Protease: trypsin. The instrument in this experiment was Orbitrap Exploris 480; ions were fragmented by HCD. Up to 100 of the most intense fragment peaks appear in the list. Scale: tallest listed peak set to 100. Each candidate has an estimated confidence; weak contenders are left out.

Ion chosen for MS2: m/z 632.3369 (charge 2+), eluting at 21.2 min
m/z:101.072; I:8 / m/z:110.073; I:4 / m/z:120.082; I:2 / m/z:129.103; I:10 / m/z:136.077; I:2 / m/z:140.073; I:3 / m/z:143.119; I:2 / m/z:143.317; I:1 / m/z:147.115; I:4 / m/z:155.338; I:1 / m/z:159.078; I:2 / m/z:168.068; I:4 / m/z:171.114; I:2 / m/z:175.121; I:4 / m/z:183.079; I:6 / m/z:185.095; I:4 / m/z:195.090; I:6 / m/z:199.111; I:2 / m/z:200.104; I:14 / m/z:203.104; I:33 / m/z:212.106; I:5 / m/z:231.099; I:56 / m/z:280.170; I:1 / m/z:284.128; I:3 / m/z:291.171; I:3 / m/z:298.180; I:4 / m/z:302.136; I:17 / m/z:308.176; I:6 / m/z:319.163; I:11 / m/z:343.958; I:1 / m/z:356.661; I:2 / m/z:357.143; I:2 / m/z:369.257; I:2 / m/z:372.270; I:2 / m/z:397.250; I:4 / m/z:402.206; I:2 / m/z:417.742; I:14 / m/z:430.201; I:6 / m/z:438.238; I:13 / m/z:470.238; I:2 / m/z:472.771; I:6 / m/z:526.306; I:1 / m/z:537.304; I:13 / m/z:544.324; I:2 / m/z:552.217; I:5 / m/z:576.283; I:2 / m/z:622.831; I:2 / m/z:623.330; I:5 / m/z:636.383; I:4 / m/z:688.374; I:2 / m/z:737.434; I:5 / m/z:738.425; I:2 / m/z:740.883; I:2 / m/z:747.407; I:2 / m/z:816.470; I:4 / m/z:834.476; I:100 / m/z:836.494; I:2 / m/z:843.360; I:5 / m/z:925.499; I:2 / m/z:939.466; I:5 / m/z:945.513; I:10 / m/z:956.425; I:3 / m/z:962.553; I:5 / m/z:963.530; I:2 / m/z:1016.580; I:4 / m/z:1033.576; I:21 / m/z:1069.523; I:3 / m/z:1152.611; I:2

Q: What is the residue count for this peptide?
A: Number of residues: 12.

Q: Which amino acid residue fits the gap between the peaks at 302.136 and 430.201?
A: The interval measures 128.065 and matches glutamine (Q), residue mass 128.059.

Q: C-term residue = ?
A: Lysine (K)

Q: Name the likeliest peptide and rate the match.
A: TEAQPTVVFGSK (99%)

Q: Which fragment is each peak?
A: 147.115 -> y1 | 291.171 -> y3 | 438.238 -> y4 | 537.304 -> y5 | 636.383 -> y6 | 737.434 -> y7 | 834.476 -> y8 | 417.742 -> y8++ | 962.553 -> y9 | 1033.576 -> y10 | 231.099 -> b2 | 302.136 -> b3 | 430.201 -> b4 | 129.103 -> y1-H2O | 816.470 -> y8-H2O | 945.513 -> y9-NH3 | 472.771 -> y9-H2O++ | 284.128 -> b3-H2O | 203.104 -> a2 | 623.330 -> parent-H2O++ | 171.114 -> int(PT-CO) | 199.111 -> int(PT) | 200.104 -> int(AQ) | 280.170 -> int(PTV-H2O) | 298.180 -> int(PTV) | 397.250 -> int(PTVV) | 101.072 -> imm. Q | 120.082 -> imm. F